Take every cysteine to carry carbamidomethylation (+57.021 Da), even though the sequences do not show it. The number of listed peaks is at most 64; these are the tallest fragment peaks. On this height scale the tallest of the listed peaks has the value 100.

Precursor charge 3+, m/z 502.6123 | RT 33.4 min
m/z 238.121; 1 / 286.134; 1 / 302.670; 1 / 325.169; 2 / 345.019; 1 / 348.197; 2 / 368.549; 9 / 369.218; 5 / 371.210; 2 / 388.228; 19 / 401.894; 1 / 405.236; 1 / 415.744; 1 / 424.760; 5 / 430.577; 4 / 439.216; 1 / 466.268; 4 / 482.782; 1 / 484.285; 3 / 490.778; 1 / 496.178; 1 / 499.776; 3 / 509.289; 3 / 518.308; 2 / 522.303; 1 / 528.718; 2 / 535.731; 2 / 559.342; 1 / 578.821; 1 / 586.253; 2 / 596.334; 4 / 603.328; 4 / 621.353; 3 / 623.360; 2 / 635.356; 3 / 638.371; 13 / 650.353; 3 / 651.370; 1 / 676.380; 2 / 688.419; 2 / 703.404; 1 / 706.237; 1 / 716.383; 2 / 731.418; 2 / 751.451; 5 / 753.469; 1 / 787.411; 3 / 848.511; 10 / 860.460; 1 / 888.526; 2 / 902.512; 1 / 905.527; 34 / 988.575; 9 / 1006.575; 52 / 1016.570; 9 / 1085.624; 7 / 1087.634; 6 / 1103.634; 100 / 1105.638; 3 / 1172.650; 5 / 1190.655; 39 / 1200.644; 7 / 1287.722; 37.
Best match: FAPSPTGPLHIGGVR
ID confidence: 0.99
Also possible: none in contention
PTMs: none; Error: +0.0 ppm; Explained intensity: 76%; Bonds covered: 9 of 14; Protein: Glutamate--tRNA ligase (gltX, A5FL73); Location: 9-23; Order taken from the database: F1-A2, H10-I11, G12-R15
Matched peaks:
1103.63  y11
1006.58  y10
1190.66  y12
1287.72  y13
905.53  y9
388.23  y4
638.37  y6
848.51  y8
988.58  y10-H2O
1085.62  y11-H2O
751.45  y7
1172.65  y12-H2O
424.76  y8^2
484.29  y5-NH3
621.35  y6-NH3
635.36  y13-H2O^2
518.31  internal-PLHIG
371.21  y4-NH3

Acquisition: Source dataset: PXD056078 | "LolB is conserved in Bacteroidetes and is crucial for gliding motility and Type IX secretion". Sample source (organism): Flavobacterium johnsoniae. Digestion was done with trypsin. Acquisition instrument: timsTOF Pro.